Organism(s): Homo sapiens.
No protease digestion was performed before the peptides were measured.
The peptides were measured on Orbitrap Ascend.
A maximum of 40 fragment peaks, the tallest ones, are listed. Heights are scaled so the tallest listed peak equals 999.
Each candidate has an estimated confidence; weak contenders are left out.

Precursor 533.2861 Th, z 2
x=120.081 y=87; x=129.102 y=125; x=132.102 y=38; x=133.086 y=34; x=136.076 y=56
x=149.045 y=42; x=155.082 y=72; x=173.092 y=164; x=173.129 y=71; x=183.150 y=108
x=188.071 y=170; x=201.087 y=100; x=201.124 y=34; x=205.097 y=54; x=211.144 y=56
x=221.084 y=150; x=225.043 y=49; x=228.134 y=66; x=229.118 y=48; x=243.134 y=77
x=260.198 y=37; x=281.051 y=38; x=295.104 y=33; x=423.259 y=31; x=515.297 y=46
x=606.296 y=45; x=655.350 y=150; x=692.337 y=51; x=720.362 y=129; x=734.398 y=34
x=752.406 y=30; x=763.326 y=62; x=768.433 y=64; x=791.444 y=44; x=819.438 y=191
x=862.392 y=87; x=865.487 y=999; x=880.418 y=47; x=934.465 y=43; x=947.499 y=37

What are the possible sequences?
  AEPLMTYKL (prob. 0.99)

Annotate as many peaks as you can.
132.102 → y(1)
260.198 → y(2)
423.259 → y(3)
655.350 → y(5)
768.433 → y(6)
865.487 → y(7)
201.087 → b(2)
934.465 → b(8)
173.092 → a(2)
183.150 → int. PL-CO
211.144 → int. PL
606.296 → int. PLMTY
136.076 → Y immonium

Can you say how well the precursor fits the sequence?
The computed m/z is 533.2861; the error is therefore 0.0 ppm.

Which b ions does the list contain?
b2 and b8.

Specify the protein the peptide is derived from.
Rho GTPase-activating protein 42 (ARHGAP42, A6NI28), residues 465 to 473.